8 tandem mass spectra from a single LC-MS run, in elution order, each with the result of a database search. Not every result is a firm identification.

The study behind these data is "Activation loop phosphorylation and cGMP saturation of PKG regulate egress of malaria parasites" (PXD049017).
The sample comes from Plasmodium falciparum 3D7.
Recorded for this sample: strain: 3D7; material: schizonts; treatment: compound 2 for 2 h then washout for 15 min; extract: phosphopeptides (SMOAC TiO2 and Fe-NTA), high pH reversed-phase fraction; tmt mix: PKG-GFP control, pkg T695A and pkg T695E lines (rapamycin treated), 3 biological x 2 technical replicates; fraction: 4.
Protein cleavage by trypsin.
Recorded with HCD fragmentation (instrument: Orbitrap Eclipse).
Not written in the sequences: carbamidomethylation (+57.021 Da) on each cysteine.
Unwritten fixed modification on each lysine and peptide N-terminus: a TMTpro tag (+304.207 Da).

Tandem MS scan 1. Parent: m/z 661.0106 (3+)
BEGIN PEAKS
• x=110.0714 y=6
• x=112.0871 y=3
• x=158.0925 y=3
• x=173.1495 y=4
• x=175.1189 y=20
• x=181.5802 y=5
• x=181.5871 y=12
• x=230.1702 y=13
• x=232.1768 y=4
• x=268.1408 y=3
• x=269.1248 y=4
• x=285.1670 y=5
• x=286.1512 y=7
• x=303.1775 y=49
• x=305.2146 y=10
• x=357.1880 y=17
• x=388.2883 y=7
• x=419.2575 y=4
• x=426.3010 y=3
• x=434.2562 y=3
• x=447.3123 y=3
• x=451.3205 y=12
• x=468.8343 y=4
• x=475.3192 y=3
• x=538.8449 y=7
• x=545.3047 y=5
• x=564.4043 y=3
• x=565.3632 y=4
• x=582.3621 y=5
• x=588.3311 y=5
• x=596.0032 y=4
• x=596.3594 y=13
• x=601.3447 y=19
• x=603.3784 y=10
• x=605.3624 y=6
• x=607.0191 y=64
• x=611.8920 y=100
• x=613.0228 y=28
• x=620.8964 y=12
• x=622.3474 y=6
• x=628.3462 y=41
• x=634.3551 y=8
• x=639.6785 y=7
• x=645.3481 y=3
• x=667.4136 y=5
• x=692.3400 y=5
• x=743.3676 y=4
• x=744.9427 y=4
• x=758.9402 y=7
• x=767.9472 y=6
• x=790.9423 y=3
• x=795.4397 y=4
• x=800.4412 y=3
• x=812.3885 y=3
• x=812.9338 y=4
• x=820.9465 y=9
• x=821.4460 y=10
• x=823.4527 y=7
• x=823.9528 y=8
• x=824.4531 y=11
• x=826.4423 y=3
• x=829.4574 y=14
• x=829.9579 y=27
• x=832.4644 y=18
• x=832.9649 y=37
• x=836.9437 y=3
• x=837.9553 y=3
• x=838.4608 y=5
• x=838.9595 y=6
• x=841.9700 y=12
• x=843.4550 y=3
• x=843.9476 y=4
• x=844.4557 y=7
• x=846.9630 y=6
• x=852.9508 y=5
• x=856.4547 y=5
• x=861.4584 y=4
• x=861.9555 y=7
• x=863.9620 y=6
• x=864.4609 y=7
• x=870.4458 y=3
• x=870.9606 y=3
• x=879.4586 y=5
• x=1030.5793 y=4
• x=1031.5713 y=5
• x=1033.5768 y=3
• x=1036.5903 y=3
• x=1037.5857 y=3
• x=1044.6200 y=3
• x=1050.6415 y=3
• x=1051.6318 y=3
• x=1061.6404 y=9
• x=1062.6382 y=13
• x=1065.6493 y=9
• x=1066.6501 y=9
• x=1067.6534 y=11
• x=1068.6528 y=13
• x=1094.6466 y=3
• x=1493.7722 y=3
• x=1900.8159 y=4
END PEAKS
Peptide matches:
- KRNS(+79.97)DM(+15.99)IEQR (0.85)
Ion assignments:
  303.1775 y2
  628.3462 parent-H3PO4^3
  175.1189 y1
  596.3594 b5-H3PO4^2
  305.2146 whole tag
  286.1512 y2-NH3
  538.8449 b4-H3PO4^2
  639.6785 parent-CH4SO^3
  692.3400 y5
  285.1670 y2-H2O
  545.3047 y4
  743.3676 y6-CH4SO
  645.3481 b5^2
  447.3123 b2^2
  158.0925 y1-NH3
  112.0871 immonium R-NH3
  790.9423 b8-H3PO4^2

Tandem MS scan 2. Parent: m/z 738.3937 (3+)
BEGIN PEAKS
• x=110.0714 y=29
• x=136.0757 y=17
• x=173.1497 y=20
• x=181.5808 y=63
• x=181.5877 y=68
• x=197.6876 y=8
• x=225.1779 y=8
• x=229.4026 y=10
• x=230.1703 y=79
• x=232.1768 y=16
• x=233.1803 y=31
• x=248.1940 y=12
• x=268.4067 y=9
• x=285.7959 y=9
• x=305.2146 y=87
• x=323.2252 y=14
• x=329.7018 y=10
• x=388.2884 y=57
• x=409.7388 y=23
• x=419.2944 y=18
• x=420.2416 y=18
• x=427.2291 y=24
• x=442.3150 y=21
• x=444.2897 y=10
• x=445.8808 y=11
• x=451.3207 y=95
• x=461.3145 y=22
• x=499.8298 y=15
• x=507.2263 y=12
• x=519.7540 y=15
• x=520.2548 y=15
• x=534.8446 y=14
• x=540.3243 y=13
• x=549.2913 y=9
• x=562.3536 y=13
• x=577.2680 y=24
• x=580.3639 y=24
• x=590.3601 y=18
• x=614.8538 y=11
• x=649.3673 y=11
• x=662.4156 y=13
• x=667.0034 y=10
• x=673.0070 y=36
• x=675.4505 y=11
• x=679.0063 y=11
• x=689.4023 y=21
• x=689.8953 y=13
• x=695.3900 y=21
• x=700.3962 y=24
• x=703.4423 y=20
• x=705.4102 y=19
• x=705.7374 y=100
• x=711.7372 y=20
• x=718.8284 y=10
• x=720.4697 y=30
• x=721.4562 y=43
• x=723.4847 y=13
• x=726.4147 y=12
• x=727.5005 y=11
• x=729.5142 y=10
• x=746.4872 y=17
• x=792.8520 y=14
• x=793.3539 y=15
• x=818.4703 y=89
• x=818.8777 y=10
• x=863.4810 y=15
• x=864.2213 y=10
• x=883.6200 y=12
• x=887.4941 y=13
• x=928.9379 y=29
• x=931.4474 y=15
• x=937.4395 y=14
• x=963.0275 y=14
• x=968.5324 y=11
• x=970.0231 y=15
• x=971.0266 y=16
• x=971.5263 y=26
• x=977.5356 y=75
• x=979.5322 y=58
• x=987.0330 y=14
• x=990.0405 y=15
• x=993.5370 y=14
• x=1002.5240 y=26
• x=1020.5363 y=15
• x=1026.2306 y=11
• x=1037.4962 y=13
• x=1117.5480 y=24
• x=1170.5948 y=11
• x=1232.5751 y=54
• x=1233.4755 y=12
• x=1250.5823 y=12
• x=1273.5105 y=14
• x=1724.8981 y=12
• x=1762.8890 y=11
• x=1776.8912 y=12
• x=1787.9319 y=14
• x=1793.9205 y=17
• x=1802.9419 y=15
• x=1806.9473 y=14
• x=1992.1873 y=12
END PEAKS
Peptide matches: no reliable match

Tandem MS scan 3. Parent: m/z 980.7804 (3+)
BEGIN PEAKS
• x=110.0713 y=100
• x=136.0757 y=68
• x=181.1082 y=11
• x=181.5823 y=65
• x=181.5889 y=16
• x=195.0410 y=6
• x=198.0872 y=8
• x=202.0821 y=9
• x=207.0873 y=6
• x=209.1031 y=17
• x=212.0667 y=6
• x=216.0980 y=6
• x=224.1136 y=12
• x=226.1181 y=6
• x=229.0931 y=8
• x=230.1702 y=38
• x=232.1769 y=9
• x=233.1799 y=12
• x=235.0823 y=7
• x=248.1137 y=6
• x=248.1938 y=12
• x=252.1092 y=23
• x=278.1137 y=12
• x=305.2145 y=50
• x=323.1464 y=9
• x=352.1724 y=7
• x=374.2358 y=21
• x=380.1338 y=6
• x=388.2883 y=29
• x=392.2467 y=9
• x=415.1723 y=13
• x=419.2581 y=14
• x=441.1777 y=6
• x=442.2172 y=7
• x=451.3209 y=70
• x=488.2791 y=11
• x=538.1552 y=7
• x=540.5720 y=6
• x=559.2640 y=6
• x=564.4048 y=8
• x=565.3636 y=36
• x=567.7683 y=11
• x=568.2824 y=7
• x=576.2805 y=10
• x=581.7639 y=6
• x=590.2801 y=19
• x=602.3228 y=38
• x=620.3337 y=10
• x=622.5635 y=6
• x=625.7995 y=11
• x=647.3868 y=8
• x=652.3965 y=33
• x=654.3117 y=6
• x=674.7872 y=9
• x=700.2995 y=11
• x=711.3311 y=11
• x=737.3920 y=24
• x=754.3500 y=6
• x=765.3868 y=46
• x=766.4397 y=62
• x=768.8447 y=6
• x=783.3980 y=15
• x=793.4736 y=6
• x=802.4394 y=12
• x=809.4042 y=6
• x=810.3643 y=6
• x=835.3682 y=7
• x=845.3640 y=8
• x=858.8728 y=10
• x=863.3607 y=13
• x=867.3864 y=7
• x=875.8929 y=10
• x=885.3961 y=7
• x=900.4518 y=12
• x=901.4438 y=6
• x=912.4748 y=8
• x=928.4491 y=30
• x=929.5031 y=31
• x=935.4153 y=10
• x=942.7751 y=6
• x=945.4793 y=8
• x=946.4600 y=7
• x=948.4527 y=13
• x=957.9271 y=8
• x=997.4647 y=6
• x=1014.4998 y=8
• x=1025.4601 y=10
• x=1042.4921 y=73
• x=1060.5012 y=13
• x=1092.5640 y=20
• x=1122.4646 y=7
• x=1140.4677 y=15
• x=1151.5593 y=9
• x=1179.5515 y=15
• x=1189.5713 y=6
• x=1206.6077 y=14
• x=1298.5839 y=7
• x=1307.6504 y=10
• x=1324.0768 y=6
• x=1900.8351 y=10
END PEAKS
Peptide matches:
- S(+79.97)NNYYNHAGNNTNYYNSNK (0.99)
Ion assignments:
  110.0713 immonium H
  1042.4921 b6-H3PO4
  451.3209 y1
  136.0757 immonium Y
  766.4397 y4
  305.2145 whole tag
  765.3868 b4-H3PO4
  602.3228 b3-H3PO4
  565.3636 y2
  652.3965 y3
  929.5031 y5
  928.4491 b5-H3PO4
  252.1092 int(NH)
  1092.5640 y6
  590.2801 b7-H3PO4^2
  209.1031 int(HA)
  1140.4677 b6
  1179.5515 b7-H3PO4
  1206.6077 y7
  415.1723 int(YNH)
  863.3607 b4
  278.1137 int(NY)
  224.1136 int(NH-CO)
  711.3311 b10-H3PO4^2
  181.1082 int(HA-CO)
  625.7995 b8-H3PO4^2
  488.2791 b2-H3PO4
  700.2995 b3
  1307.6504 y8
  875.8929 b13-H3PO4^2
  323.1464 int(NHA)
  202.0821 int(NS)
  674.7872 b8^2
  229.0931 int(NN)
  198.0872 int(NT-H2O)
  912.4748 y5-NH3
  835.3682 a4
  1122.4646 b6-H2O
  654.3117 b9-H3PO4^2
  216.0980 int(NT)
  441.1777 int(NYY)

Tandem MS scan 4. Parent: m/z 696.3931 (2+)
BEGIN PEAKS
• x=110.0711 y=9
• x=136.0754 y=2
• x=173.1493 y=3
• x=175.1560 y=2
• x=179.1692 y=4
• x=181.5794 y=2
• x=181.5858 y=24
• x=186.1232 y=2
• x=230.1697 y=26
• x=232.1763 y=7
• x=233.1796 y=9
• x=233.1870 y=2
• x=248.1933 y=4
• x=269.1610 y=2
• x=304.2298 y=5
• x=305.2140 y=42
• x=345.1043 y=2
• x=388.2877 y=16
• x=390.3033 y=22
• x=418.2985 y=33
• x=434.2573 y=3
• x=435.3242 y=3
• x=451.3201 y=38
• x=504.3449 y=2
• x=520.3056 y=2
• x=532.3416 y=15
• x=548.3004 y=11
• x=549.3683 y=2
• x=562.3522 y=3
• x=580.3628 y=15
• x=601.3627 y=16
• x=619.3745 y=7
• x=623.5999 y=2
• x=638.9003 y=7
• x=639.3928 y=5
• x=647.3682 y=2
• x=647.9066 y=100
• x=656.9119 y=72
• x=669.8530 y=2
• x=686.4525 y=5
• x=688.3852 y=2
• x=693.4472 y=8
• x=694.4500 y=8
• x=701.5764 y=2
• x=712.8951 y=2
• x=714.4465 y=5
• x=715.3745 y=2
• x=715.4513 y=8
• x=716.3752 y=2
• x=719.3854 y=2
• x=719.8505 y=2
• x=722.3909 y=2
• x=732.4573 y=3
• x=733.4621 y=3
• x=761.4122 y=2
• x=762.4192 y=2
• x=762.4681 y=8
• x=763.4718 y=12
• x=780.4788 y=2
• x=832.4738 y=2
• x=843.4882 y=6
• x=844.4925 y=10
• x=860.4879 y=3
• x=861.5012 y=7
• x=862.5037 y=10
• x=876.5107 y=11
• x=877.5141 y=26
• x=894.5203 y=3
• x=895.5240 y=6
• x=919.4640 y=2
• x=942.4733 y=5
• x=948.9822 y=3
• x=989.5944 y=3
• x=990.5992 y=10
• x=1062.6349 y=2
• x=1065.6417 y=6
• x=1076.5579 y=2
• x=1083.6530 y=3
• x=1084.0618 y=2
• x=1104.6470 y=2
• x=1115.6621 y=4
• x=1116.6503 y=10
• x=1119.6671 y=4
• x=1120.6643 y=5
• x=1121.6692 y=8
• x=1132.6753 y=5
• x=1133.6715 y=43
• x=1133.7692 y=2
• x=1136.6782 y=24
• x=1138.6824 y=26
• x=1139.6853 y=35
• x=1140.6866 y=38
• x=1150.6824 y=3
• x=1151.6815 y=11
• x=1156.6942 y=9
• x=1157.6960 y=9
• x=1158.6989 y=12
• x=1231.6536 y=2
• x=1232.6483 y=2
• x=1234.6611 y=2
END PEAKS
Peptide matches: no confident match

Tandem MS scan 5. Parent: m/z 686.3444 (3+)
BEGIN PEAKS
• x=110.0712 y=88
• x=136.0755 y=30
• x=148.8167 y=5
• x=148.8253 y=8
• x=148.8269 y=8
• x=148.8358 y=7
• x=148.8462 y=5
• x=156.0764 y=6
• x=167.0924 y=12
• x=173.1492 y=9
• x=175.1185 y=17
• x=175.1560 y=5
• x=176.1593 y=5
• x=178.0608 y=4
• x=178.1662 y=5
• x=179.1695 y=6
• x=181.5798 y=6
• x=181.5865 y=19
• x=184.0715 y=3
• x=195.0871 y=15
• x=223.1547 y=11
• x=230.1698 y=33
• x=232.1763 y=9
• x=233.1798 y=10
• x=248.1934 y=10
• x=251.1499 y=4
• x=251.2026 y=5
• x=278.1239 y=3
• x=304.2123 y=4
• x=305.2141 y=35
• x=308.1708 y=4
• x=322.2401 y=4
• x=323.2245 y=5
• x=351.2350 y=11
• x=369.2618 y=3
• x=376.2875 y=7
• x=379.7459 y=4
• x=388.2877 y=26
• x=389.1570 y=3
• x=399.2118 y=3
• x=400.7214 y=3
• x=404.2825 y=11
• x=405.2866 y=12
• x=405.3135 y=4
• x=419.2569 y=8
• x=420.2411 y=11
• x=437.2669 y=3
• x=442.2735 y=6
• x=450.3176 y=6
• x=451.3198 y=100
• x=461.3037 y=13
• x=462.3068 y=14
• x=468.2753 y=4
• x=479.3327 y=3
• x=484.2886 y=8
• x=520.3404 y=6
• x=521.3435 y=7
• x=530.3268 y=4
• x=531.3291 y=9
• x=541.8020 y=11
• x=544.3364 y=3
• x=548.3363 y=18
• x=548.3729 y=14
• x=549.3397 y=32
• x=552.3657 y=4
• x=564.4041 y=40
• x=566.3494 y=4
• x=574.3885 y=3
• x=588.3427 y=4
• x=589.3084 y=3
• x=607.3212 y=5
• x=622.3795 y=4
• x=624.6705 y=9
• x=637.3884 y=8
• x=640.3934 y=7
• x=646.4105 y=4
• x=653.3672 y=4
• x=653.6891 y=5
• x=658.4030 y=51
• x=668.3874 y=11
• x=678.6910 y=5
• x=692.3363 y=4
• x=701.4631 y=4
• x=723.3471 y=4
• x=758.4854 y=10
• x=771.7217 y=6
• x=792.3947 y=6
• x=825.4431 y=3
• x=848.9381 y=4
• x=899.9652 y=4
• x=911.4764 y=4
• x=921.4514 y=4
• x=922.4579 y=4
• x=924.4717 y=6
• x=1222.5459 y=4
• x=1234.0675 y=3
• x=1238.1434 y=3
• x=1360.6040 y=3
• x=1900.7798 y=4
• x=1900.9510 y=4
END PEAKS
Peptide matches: unassigned

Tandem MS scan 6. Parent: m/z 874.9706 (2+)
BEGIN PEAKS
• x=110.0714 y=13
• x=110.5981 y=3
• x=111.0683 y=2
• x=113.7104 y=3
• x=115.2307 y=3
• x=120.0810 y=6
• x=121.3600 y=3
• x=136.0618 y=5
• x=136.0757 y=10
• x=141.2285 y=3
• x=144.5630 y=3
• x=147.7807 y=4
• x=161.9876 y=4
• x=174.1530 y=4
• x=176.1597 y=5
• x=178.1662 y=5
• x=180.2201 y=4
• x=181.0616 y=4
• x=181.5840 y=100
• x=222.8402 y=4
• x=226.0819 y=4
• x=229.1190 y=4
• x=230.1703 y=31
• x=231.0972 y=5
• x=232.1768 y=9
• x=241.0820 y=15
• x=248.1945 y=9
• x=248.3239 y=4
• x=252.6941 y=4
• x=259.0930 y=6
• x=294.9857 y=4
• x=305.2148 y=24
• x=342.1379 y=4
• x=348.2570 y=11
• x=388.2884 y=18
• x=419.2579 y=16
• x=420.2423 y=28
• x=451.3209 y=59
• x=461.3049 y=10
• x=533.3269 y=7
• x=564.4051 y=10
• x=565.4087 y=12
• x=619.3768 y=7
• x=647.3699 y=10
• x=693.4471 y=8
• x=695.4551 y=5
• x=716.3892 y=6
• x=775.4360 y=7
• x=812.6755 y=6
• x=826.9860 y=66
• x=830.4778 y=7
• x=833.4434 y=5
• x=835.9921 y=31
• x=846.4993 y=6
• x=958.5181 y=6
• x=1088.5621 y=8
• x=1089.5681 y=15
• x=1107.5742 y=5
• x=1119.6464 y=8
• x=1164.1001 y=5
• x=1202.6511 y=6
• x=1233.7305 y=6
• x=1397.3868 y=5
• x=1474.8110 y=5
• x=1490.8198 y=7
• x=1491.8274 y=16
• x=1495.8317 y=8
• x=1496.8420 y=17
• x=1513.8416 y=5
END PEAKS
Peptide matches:
- DINS(+79.97)LEEIK (0.85)
Ion assignments:
  451.3209 y1
  420.2423 b1
  305.2148 whole tag
  647.3699 b3
  564.4051 y2
  693.4471 y3
  533.3269 b2
  619.3768 a3
  958.5181 b6-H3PO4
  716.3892 b4-H3PO4

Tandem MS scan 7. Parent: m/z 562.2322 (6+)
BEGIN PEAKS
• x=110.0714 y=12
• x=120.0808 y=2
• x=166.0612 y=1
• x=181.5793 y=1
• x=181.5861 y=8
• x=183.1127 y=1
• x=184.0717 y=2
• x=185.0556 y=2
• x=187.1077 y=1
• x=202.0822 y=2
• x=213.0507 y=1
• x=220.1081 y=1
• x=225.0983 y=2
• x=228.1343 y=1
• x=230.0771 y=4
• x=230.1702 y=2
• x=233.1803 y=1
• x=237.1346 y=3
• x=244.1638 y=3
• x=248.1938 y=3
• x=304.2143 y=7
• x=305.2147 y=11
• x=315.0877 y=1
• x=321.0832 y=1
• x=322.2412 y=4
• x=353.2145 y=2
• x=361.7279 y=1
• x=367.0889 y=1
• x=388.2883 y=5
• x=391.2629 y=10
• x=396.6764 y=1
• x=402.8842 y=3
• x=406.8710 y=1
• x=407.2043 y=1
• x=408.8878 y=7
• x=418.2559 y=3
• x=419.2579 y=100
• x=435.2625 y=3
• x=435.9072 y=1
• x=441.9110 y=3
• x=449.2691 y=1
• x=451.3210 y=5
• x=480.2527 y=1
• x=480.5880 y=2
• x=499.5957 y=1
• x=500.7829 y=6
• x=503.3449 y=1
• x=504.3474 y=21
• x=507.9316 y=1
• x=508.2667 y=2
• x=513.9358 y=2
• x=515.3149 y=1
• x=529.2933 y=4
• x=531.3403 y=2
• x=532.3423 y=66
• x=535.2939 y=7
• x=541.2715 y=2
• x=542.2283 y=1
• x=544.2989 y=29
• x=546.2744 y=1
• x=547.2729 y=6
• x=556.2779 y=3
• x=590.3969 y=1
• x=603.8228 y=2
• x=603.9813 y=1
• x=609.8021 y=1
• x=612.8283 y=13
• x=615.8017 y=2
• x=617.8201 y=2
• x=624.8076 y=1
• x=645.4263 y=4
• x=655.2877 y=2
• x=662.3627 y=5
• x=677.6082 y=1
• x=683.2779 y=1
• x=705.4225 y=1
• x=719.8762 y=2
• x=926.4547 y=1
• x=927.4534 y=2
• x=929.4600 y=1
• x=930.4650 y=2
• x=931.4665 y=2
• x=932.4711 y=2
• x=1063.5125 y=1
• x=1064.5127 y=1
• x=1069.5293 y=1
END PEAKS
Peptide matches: unidentified

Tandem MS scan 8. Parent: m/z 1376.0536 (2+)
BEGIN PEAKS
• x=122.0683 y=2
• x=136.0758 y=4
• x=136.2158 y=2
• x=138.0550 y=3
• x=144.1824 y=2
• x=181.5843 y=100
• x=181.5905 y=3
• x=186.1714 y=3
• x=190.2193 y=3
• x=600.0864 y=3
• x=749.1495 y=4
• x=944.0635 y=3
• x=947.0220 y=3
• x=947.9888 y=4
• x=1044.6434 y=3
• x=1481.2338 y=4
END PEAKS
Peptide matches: unassigned